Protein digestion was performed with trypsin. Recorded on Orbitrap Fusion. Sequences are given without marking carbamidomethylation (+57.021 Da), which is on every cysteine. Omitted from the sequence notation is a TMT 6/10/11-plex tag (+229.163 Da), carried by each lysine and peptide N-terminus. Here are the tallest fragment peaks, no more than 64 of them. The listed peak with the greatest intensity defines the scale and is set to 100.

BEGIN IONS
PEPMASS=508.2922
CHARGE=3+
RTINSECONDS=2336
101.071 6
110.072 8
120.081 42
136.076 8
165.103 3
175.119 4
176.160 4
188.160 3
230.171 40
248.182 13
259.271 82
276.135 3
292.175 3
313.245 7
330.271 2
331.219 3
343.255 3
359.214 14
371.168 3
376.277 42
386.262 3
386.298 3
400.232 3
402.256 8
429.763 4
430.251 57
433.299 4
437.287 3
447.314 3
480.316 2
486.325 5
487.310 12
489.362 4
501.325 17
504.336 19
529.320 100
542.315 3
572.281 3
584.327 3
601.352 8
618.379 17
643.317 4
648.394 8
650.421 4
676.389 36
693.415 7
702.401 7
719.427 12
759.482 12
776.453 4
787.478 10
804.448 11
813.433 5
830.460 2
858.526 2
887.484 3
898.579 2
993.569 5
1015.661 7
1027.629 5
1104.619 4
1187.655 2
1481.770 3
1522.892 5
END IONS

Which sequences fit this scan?
* EAVFQTNQK - 99%

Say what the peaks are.
376.277,y1 +K
504.336,y2 +Q
618.379,y3 +N
719.427,y4 +T
359.214,b1 +E
430.251,b2 +A
529.320,b3 +V
676.389,b4 +F
804.448,b5 +Q
486.325,y2-H2O
487.310,y2-NH3
601.352,y3-NH3
702.401,y4-NH3
830.460,y5-NH3
887.484,b6-H2O
331.219,a1
402.256,a2
501.325,a3
648.394,a4
776.453,a5
276.135,int(FQ)
101.071,imm(Q)
120.081,imm(F)
230.171,whole tag

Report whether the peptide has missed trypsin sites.
Missed sites: 0.

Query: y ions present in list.
y1, y2, y3 and y4.